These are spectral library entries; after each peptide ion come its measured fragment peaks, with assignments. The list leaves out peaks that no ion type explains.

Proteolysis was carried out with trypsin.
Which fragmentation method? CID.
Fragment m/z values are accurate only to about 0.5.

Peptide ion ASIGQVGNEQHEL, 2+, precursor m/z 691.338
526.29	142	y4
527.21	181	y9(2+)
538.37	185	b6-H2O
555.80	168	y10(2+)
556.43	184	b6
561.48	134	b11(2+)
612.43	400	y11(2+)
655.43	256	y5
682.60	905	precursor-H2O(2+)
826.39	999	y7
827.40	360	y7+i
925.45	419	y8
926.46	169	y8+i
1110.53	217	y10
1111.53	149	y10+i
Estimated confidence: near certain